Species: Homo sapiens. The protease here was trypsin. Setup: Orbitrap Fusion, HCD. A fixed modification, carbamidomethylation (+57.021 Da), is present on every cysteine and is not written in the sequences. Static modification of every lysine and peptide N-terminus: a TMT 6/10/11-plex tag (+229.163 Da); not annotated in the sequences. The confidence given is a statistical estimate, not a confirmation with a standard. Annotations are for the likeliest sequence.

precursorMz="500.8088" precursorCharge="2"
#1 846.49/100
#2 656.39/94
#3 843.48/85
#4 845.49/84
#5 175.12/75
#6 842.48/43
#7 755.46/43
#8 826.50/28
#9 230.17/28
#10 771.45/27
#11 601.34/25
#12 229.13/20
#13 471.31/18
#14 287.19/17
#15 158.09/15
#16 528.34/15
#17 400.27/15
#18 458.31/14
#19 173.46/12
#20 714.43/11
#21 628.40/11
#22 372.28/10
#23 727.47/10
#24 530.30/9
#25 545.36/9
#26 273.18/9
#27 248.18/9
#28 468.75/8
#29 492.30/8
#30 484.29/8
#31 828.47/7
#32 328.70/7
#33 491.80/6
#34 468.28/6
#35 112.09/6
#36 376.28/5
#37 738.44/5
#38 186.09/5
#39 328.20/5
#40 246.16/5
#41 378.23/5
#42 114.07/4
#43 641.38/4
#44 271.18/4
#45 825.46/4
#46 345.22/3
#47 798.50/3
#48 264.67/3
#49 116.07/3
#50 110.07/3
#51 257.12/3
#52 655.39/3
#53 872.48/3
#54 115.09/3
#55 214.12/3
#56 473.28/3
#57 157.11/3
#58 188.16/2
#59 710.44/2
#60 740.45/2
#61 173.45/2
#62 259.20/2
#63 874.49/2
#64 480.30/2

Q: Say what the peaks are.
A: y1 +R 175.12, y2 +A 246.16, y3 +V 345.22, y4 +Q 473.28, y5 +G 530.30, y6 +A 601.34, y7 +I 714.43, b1 +G 287.19, b2 +I 400.27, b3 +A 471.31, b4 +G 528.34, b5 +Q 656.39, b6 +V 755.46, b7 +A 826.50, y1-H2O 157.11, y1-NH3 158.09, y2-NH3 229.13, y3-NH3 328.20, b6-NH3 738.44, a1 259.20, a2 372.28, a5 628.40, a6 727.47, a7 798.50, precursor-H2O++ 491.80, internal-GQ 186.09, internal-AGQ 257.12, immonium R-NH3 112.09, intact tag 230.17

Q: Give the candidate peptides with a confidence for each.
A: {"GIAGQVAR": "99%"}

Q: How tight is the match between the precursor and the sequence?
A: Computed m/z 500.8087, giving +0.2 ppm error.

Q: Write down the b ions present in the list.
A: b1, b2, b3, b4, b5, b6 and b7.